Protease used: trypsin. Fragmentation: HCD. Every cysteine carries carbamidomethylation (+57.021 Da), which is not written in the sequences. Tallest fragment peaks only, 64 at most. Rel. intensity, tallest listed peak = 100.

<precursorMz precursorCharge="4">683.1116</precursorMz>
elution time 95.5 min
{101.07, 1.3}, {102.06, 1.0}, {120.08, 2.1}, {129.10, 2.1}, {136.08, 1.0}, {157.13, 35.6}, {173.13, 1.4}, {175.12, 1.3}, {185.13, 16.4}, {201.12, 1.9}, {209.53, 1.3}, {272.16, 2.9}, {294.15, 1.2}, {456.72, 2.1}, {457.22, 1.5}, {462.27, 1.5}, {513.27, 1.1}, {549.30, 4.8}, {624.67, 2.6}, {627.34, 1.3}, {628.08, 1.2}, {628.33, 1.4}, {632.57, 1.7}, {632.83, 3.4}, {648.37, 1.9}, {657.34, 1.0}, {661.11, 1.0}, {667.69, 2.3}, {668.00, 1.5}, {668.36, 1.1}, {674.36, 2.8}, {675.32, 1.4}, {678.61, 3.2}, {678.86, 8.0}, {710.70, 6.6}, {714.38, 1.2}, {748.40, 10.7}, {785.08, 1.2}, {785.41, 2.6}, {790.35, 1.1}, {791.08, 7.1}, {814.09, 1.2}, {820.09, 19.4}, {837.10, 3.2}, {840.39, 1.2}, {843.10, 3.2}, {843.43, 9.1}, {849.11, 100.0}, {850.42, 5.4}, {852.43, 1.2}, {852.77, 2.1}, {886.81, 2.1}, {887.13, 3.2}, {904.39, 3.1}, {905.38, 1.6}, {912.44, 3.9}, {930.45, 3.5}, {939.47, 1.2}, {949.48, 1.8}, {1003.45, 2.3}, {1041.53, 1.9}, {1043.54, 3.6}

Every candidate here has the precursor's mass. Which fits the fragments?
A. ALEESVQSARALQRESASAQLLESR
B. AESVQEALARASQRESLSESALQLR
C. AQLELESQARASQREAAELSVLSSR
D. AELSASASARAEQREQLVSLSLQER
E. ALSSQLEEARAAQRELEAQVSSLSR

Answer: E (ALSSQLEEARAAQRELEAQVSSLSR). Matching b and y ions: 6 for A, 3 for B, 6 for C, 5 for D and 17 for E.

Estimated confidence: high
Fragment assignments: 849.11 [y23^3]; 157.13 [a2]; 820.09 [y22^3]; 185.13 [b2]; 748.40 [y20^3]; 678.86 [precursor-NH3^4]; 791.08 [y21^3]; 710.70 [y19^3]; 549.30 [y5]; 912.44 [b9-NH3]; 678.61 [precursor-H2O^4]; 272.16 [b3]; 624.67 [y17^3]; 667.69 [y18^3]; 886.81 [y24^3]; 852.77 [b24^3 iso1]; 648.37 [y6]; 201.12 [int(LS)]; 1041.53 [b19^2]; 462.27 [y4]; 173.13 [int(LS-CO)]; 628.33 [b17^3]; 101.07 [imm(Q)]; 175.12 [y1]; 852.43 [b24^3]; 102.06 [imm(E)]